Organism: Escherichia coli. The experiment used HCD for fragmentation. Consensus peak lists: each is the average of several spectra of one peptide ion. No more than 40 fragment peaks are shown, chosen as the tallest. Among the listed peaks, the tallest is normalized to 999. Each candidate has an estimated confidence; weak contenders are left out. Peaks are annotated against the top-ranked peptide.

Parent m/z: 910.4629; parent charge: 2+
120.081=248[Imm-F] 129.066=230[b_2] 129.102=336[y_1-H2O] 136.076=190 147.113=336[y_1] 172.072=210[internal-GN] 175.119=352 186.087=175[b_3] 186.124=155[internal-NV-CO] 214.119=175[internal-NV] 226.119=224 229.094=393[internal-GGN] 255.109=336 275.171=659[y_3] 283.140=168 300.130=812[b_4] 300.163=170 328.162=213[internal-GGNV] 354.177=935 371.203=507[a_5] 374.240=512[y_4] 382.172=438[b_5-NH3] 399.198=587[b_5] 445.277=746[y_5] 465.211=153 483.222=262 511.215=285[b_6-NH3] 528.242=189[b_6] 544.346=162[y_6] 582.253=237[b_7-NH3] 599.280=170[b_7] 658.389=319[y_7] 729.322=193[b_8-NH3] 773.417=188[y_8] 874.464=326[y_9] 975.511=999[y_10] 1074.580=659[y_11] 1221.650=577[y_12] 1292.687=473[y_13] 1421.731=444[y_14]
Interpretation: AGGNVEAFVTTDNVAVGAK [99%]
Mods: none